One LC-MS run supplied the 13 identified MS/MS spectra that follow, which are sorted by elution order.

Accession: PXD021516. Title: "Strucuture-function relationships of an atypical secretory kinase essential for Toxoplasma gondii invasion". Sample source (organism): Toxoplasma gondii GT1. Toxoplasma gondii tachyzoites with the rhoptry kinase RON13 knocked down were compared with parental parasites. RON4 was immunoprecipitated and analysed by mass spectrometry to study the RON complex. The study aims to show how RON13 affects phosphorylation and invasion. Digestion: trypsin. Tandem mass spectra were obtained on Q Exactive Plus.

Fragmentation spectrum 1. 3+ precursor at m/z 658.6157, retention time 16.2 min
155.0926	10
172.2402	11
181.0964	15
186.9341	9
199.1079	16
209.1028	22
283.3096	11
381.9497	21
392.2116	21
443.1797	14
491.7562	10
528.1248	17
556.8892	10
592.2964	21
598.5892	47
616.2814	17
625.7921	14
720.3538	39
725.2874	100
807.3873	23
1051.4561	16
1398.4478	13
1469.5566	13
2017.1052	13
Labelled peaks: 181.0964 internal-PT-H2O, 199.1079 internal-PT, 209.1028 b2, 392.2116 y4, 443.1797 internal-PTED, 592.2964 y6, 616.2814 y13-H2O²⁺, 720.3538 y8, 725.2874 b7, 807.3873 y9, 1051.4561 y11
Peptide call: AHDSQGEPTEDSGAAESASK, probability 0.90
Modifications: none
Explained intensity: 60%
Bonds covered: 7 of 19
Precursor neutral mass: 1972.825 Da
Residues whose order the peaks leave open: A1-H2, D3-E7, P8-T9, E10-D11, G13-A14, A15-E16, S17-K20

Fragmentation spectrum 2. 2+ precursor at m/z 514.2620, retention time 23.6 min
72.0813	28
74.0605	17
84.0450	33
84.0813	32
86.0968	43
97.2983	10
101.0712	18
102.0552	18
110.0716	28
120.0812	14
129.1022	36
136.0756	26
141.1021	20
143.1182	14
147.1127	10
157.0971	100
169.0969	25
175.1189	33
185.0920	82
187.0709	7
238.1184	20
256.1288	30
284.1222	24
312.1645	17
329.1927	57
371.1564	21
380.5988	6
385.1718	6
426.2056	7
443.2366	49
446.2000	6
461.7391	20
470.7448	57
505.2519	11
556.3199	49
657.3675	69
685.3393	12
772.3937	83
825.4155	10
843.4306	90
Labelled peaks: 74.0605 imm. T, 86.0968 imm. L/I, 141.1021 internal-PA-CO, 157.0971 a2, 169.0969 internal-PA, 175.1189 y1, 185.0920 b2, 187.0709 internal-AD, 238.1184 b3-H2O, 256.1288 b3, 284.1222 internal-PAD, 312.1645 y3-NH3, 329.1927 y3, 371.1564 b4, 385.1718 internal-PADT, 426.2056 y4-NH3, 443.2366 y4, 461.7391 y9-H2O²⁺, 470.7448 y9²⁺, 505.2519 parent-H2O²⁺, 556.3199 y5, 657.3675 y6, 772.3937 y7, 825.4155 y8-H2O, 843.4306 y8
Peptide call: SPADTLNPGR, probability 0.99
Modifications: none
Explained intensity: 76%
Bonds covered: 8 of 9
Precursor neutral mass: 1026.509 Da
Residues whose order the peaks leave open: P8-G9

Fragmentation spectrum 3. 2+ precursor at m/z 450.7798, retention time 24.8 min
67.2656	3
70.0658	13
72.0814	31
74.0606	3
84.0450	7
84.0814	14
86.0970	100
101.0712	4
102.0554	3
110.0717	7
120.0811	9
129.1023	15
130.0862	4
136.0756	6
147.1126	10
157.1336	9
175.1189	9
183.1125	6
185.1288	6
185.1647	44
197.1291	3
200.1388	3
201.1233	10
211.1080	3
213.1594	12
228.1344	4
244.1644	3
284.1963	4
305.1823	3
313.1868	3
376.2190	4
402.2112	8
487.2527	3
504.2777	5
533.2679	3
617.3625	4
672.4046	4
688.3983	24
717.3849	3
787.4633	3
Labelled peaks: 72.0814 imm. V, 84.0450 imm. Q-NH3, 84.0814 imm. K-NH3, 86.0970 imm. L/I, 101.0712 imm. Q, 129.1023 y1-H2O, 130.0862 y1-NH3, 147.1126 y1, 157.1336 internal-AI-CO, 185.1288 internal-AI, 185.1647 a2, 200.1388 y2-H2O, 201.1233 y2-NH3, 213.1594 b2, 284.1963 b3, 305.1823 y3, 313.1868 internal-AIQ, 376.2190 y4, 487.2527 y5-NH3, 504.2777 y5, 617.3625 y6, 688.3983 y7, 787.4633 y8
Peptide call: LVAIQASAK, probability 0.99
Modifications: none
Explained intensity: 78%
Bonds covered: 7 of 8
Precursor neutral mass: 899.545 Da
Residues whose order the peaks leave open: S7-A8

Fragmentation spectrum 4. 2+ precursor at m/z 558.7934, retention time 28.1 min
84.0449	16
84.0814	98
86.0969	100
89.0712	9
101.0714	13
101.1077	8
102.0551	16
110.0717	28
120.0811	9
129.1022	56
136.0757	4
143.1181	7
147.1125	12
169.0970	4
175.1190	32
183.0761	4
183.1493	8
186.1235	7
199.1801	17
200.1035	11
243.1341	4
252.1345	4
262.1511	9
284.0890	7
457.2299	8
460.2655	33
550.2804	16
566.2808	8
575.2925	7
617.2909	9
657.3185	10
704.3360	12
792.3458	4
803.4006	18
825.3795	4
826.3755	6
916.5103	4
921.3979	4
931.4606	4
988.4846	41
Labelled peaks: 84.0449 imm. E-H2O, 84.0814 imm. K-NH3, 101.0714 imm. Q, 101.1077 a1, 102.0551 imm. E, 169.0970 b2-NH3, 175.1190 y1, 186.1235 b2, 457.2299 y7-H2O²⁺, 460.2655 y3, 550.2804 parent-NH3²⁺, 575.2925 y4, 657.3185 b6, 704.3360 y5, 803.4006 y6, 825.3795 b7-H2O, 826.3755 b7-NH3, 931.4606 y7, 988.4846 y8
Peptide call: KGQVEDWVR, probability 0.99
Modifications: none
Explained intensity: 53%
Bonds covered: 7 of 8
Precursor neutral mass: 1115.572 Da
Residues whose order the peaks leave open: W7-V8

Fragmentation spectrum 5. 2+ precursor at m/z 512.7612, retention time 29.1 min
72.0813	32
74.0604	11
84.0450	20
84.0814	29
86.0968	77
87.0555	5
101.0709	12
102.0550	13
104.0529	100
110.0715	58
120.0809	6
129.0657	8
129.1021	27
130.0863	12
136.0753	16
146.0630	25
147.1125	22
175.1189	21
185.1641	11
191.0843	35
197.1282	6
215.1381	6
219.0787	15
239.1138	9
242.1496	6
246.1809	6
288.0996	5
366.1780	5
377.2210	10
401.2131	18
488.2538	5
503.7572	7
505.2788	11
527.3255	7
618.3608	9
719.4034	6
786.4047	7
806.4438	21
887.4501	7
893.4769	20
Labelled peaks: 72.0813 imm. V, 74.0604 imm. T, 84.0450 imm. Q-NH3, 84.0814 imm. K-NH3, 86.0968 imm. L/I, 101.0709 imm. Q, 104.0529 imm. M, 129.1021 y1-H2O, 130.0863 y1-NH3, 147.1125 y1, 191.0843 a2, 197.1282 internal-TI-H2O, 215.1381 internal-TI, 219.0787 b2, 242.1496 internal-IQ, 246.1809 y2, 288.0996 b3-H2O, 377.2210 y3, 488.2538 y4-NH3, 503.7572 parent-H2O²⁺, 505.2788 y4, 618.3608 y5, 719.4034 y6, 806.4438 y7, 893.4769 y8
Peptide call: MSSTIQMVK, probability 0.99
Modifications: none
Explained intensity: 70%
Bonds covered: 8 of 8
Precursor neutral mass: 1023.508 Da
Residues whose order the peaks leave open: none

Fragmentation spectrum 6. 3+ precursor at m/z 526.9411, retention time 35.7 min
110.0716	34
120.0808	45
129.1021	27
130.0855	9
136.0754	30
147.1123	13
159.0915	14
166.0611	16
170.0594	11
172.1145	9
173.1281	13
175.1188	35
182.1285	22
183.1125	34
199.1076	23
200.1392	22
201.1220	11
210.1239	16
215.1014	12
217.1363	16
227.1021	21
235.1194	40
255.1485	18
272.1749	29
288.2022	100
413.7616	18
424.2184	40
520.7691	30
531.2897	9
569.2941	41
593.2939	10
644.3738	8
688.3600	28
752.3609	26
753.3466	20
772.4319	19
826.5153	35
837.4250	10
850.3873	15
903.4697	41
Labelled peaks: 110.0716 imm. H, 175.1188 y1, 200.1392 a2, 210.1239 b2-H2O, 215.1014 internal-VD, 235.1194 internal-PH, 288.2022 y2, 424.2184 b4-H2O, 520.7691 y8²⁺, 531.2897 y4, 569.2941 y9²⁺, 644.3738 y5, 772.4319 y6, 903.4697 y7
Peptide call: QVVDPHMQLQDIR, probability 0.99
Modifications: none
Explained intensity: 46%
Bonds covered: 8 of 12
Precursor neutral mass: 1577.801 Da
Residues whose order the peaks leave open: Q1-D4, Q10-D11

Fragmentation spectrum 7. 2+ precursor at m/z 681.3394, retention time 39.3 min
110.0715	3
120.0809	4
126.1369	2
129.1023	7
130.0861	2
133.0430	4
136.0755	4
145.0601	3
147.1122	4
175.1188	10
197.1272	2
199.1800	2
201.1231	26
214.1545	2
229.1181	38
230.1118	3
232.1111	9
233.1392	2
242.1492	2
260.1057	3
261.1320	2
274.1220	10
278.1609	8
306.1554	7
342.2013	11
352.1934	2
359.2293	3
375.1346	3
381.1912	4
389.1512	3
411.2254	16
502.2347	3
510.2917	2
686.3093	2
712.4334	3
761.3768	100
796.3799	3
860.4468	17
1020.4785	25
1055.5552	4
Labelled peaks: 133.0430 imm. C(cam), 175.1188 y1, 197.1272 internal-VP, 201.1231 a2, 229.1181 b2, 232.1111 internal-C[+57.0215]V-CO, 260.1057 internal-C[+57.0215]V, 274.1220 internal-LC[+57.0215], 342.2013 b3, 381.1912 y7²⁺, 502.2347 b4, 761.3768 y7, 860.4468 y8, 1020.4785 y9
Peptide call: DLLC[+57.0215]VPTSEATR, probability 0.90
Modifications: carbamidomethylation on C4
Explained intensity: 73%
Bonds covered: 5 of 11
Precursor neutral mass: 1360.664 Da
Residues whose order the peaks leave open: D1-L2, P6-T11

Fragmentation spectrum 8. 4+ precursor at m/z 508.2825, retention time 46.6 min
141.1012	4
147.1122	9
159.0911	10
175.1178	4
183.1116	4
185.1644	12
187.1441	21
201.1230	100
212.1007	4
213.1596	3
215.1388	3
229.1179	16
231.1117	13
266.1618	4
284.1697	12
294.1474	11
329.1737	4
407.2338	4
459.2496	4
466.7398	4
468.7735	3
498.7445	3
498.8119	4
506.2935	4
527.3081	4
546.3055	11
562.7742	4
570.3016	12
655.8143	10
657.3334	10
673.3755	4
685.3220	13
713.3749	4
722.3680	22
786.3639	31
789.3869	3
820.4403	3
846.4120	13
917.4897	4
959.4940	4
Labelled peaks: 147.1122 y1, 266.1618 y2-H2O, 284.1697 y2, 329.1737 y5-NH3²⁺, 527.3081 b9-H2O²⁺, 546.3055 y4, 657.3334 y5-NH3, 789.3869 y6, 846.4120 y7, 959.4940 y8
Peptide call: QFLLNDKLVLGDQYVHK, probability 0.90
Modifications: none
Explained intensity: 18%
Bonds covered: 6 of 16
Precursor neutral mass: 2029.101 Da
Residues whose order the peaks leave open: Q1-V9, D12-Q13, Y14-V15

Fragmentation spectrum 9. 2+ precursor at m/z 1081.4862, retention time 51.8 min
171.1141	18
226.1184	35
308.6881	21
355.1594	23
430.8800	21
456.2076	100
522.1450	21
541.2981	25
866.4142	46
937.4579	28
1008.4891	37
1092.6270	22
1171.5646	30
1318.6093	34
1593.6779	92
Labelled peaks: 171.1141 a2, 226.1184 internal-PQ, 355.1594 internal-PQE, 456.2076 b4, 866.4142 y8, 937.4579 y9, 1008.4891 y10, 1171.5646 y11, 1318.6093 y12, 1593.6779 y14
Peptide call: TPQEIC[+57.0215]DFYAAGFQAMNAK, probability 0.90
Modifications: carbamidomethylation on C6
Explained intensity: 80%
Bonds covered: 7 of 18
Precursor neutral mass: 2160.958 Da
Residues whose order the peaks leave open: T1-E4, C6-D7, G12-K19

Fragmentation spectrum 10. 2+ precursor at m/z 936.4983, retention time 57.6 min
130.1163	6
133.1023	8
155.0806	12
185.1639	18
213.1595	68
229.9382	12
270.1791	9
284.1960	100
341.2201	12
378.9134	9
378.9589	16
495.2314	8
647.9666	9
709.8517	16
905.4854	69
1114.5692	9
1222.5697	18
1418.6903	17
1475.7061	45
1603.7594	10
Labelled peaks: 155.0806 internal-GP, 185.1639 a2, 213.1595 b2, 284.1960 b3, 709.8517 y12²⁺, 905.4854 y7, 1222.5697 y10, 1418.6903 y12, 1475.7061 y13
Peptide call: VLALGPVSDDPFTWNLK, probability 0.90
Modifications: none
Explained intensity: 77%
Bonds covered: 6 of 16
Precursor neutral mass: 1870.982 Da
Residues whose order the peaks leave open: V1-L2, P6-V7, S8-D10, P11-K17

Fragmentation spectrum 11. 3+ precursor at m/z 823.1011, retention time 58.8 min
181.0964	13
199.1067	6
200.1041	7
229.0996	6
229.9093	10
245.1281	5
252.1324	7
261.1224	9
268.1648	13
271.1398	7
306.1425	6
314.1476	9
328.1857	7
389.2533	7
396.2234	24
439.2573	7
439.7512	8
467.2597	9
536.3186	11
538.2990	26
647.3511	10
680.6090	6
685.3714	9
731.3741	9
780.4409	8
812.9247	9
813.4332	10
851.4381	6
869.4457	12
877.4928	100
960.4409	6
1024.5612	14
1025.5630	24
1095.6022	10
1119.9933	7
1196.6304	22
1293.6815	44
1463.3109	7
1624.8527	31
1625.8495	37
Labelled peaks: 181.0964 internal-PT-H2O, 199.1067 internal-PT, 200.1041 internal-QA, 229.0996 internal-PM, 245.1281 internal-FP, 268.1648 internal-PAV, 271.1398 internal-QAA, 306.1425 b3, 389.2533 y4, 396.2234 internal-PAVQ, 439.2573 y8²⁺, 467.2597 internal-PAVQA, 536.3186 y5, 538.2990 internal-PAVQAA, 647.3511 y12²⁺, 780.4409 y7, 812.9247 y15²⁺, 813.4332 y15²⁺ 13C, 877.4928 y8, 1024.5612 y9, 1095.6022 y10, 1196.6304 y11, 1293.6815 y12, 1624.8527 y15, 1625.8495 y15 13C
Peptide call: SAFPAVQAAPSFPTAFPMIFGGKK, probability 0.90
Modifications: none
Explained intensity: 76%
Bonds covered: 10 of 23
Precursor neutral mass: 2466.281 Da
Residues whose order the peaks leave open: S1-F3, P4-A9, P10-F12, M18-I19, G21-K24

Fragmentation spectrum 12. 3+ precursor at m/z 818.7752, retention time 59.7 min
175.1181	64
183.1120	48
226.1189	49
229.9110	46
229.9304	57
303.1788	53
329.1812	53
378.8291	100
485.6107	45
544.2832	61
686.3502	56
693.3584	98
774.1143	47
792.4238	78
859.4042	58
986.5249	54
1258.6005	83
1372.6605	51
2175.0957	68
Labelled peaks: 175.1181 y1, 183.1120 b2-H2O, 226.1189 internal-PQ, 303.1788 y2, 329.1812 b3, 686.3502 y11²⁺, 693.3584 y5, 792.4238 y6, 1258.6005 y10
Peptide call: VTQVLPQFVALSESYVQVYQR, probability 0.90
Modifications: none
Explained intensity: 50%
Bonds covered: 7 of 20
Precursor neutral mass: 2453.304 Da
Residues whose order the peaks leave open: V1-Q3, V4-A10, S12-Y15, Q17-Y19

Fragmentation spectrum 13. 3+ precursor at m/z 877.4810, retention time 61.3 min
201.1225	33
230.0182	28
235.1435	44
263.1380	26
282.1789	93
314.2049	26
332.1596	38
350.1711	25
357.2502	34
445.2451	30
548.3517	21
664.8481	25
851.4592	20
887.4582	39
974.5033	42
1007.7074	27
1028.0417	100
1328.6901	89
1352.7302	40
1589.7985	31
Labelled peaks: 201.1225 internal-SL, 235.1435 a2, 263.1380 b2, 282.1789 internal-LPA, 314.2049 internal-SLL, 332.1596 b3-H2O, 350.1711 b3, 445.2451 b4-H2O, 548.3517 y4, 664.8481 y12²⁺, 887.4582 y17²⁺, 974.5033 y8, 1028.0417 y20²⁺, 1328.6901 y12, 1589.7985 y15
Peptide call: YVSLLPALLASSSPSAVHSSDFLLR, probability 0.90
Modifications: none
Explained intensity: 82%
Bonds covered: 8 of 24
Precursor neutral mass: 2629.421 Da
Residues whose order the peaks leave open: Y1-V2, P6-L8, L9-A10, P14-V17, H18-D21, F22-R25